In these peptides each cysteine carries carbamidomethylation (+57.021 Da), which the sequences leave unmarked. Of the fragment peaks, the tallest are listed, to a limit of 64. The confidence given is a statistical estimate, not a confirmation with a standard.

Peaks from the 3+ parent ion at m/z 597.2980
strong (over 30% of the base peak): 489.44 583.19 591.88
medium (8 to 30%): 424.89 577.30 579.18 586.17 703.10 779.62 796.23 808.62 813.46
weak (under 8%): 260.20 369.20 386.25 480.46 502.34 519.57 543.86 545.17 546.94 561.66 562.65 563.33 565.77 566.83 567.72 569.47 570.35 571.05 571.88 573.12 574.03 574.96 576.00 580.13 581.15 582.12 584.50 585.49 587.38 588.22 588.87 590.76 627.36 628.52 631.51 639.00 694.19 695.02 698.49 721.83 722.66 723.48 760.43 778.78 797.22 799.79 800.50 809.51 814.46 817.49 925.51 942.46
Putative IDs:
* [+43.0058]-RADQLADESLESTRR (leaning)
Matched peaks:
386.25 → b3
424.89 → y7²⁺
489.44 → y8²⁺
546.94 → y9²⁺
703.10 → y12²⁺
796.23 → y14²⁺
808.62 → b14²⁺
813.46 → b7
814.46 → b7+i
942.46 → b8

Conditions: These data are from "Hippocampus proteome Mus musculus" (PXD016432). The sample derives from Mus musculus. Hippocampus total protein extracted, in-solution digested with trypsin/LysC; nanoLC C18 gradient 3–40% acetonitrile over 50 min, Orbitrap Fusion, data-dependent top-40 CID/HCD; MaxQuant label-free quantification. Proteolysis was carried out with trypsin. The peptide ions were fragmented by CID; the mass spectrometer was Orbitrap Fusion ETD. Fragment masses are of low resolution, good to about 0.5 m/z.